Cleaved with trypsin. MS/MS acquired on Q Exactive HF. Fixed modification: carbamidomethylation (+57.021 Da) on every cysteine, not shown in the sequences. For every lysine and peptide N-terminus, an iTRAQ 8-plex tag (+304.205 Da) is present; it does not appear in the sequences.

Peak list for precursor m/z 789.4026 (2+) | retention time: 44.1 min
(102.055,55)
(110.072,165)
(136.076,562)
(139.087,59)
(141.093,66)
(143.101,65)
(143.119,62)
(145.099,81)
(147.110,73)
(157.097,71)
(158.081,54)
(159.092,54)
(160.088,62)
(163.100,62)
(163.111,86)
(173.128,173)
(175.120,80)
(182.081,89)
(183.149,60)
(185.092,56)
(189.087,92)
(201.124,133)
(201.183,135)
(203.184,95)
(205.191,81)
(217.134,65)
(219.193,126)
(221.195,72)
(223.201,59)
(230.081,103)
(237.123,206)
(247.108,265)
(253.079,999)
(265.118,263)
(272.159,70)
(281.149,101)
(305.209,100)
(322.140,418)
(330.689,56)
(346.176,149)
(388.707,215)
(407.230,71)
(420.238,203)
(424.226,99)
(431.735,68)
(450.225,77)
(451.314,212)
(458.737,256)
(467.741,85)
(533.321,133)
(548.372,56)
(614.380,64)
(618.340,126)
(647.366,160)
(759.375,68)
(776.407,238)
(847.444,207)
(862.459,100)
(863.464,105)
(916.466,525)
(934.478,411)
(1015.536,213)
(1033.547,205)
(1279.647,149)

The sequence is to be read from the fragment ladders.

The uncharged mass of the precursor at m/z 789.4026 (2+) is 1576.791 Da.

b ladder as read from the N-terminus, with a proton (1.007) as the base:
b1 420.238: +419.231 = D with the terminal +304.21
b2 533.321: +113.083 = L/I
b3 647.366: +114.045 = N
b4 776.407: +129.041 = E
b5 847.444: +71.037 = A
b6 934.478: +87.034 = S
b7 1033.547: +99.069 = V
Subtract the last b ion from the whole peptide (MH+, less water): 526.24 = residues not identified by this step

Result: DLNEASV<526.24>, incomplete where a mass is shown. L stands for leucine or isoleucine, which have the same mass.

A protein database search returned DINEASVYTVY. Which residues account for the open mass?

YTVY accounts for the 526.24 gap (calc. 526.243).
Whole peptide: calculated 1576.793 Da, measured 1576.791.

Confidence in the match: 0.99
Explained peaks: 102.055 is Imm-E; 136.076 is Imm-Y; 182.081 is y1; 281.149 is y2; 420.238 is b1; 533.321 is b2; 647.366 is b3; 759.375 is b4-NH3; 776.407 is b4; 847.444 is b5; 916.466 is b6-H2O; 934.478 is b6; 1015.536 is b7-H2O; 1033.547 is b7; 1279.647 is b9-H2O